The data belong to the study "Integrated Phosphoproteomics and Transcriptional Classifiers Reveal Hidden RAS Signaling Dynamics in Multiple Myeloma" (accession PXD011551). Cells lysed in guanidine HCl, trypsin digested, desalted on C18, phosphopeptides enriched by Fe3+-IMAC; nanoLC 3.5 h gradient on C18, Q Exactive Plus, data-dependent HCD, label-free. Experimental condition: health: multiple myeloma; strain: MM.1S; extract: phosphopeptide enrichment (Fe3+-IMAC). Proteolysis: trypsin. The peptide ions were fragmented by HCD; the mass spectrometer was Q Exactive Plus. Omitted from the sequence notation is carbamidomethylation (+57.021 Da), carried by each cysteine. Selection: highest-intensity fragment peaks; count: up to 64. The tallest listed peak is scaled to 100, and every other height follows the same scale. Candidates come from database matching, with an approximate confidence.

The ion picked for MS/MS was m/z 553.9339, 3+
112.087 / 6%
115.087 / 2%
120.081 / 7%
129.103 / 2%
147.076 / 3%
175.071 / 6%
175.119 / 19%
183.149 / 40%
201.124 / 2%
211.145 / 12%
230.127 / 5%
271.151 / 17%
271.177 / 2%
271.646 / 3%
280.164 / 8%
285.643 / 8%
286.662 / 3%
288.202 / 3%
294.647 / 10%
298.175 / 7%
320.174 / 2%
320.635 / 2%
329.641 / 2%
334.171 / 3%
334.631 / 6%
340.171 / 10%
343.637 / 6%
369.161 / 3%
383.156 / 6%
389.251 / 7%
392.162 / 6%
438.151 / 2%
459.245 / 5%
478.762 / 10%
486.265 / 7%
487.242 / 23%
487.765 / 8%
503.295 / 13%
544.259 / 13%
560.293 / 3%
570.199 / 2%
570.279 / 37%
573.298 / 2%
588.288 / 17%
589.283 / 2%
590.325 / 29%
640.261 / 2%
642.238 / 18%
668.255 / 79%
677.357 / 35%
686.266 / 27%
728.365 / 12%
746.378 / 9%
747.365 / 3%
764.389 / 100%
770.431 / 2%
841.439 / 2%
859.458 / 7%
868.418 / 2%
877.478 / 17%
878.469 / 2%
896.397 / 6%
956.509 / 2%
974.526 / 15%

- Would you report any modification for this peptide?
  Yes, the peptide has phosphorylation on S3.

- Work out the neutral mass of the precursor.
  1658.780 Da. Working: subtract the proton mass 1.00728 from the m/z, then multiply by 3.

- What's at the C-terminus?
  That is arginine (R).

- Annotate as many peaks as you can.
  175.119: y1
288.202: y2
389.251: y3
503.295: y4
590.325: y5
677.357: y6
764.389: y7
877.478: y8
974.526: y9
487.765: y9^2+
271.151: b2
438.151: b3
686.266: b5
343.637: b5^2+
392.162: b6^2+
896.397: b7
271.177: y2-NH3
486.265: y4-NH3
573.298: y5-NH3
286.662: y5-H2O^2+
746.378: y7-H2O
747.365: y7-NH3
859.458: y8-H2O
956.509: y9-H2O
478.762: y9-H2O^2+
340.171: b3-H3PO4
487.242: b4-H3PO4
588.288: b5-H3PO4
668.255: b5-H2O
294.647: b5-H3PO4^2+
334.631: b5-H2O^2+
383.156: b6-H2O^2+
147.076: internal SS-CO
175.071: internal SS
183.149: internal PL-CO
201.124: internal LS
211.145: internal PL
280.164: internal PLS-H2O
298.175: internal PLS
112.087: immonium R-NH3
120.081: immonium F

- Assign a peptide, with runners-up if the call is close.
  * RNS[Phospho]FTPLSSSNTIR | 0.99